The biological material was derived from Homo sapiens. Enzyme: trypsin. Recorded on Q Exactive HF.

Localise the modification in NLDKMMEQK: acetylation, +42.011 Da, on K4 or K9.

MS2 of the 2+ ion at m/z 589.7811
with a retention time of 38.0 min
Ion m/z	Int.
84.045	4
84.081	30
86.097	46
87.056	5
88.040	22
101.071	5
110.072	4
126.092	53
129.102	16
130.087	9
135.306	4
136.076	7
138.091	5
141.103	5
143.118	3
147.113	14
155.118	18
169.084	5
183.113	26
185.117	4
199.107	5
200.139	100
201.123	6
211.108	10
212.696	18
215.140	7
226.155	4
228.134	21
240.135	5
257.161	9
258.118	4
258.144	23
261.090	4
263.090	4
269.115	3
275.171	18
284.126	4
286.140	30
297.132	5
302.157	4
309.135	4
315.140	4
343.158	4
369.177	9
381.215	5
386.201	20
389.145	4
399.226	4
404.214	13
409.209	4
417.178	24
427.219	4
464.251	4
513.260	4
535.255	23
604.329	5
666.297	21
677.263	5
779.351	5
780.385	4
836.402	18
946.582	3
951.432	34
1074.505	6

The site of modification is K4; the peptide is NLDK[Acetyl]MMEQK. Ion evidence (y(2) at 275.171, y(4) at 535.255 and y(5) at 666.297) fits K4, not K9.

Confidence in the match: 99%
Annotation: immonium E-H2O (84.045), immonium K-NH3 (84.081), immonium L/I (86.097), a(1) (87.056), immonium D (88.040), immonium Q (101.071), immonium K(ac)-NH3 (126.092), y(1)-H2O (129.102), y(1)-NH3 (130.087), immonium K(ac) (143.118), y(1) (147.113), a(2) (200.139), b(2)-NH3 (211.108), b(2) (228.134), y(2)-H2O (257.161), y(2)-NH3 (258.144), int ME (261.090), int MM (263.090), y(2) (275.171), int DK[Acetyl] (286.140), b(3) (343.158), y(3)-H2O (386.201), int LDK[Acetyl] (399.226), y(3) (404.214), int DK[Acetyl]M (417.178), b(4) (513.260), y(4) (535.255), y(5) (666.297), y(6) (836.402), y(7) (951.432)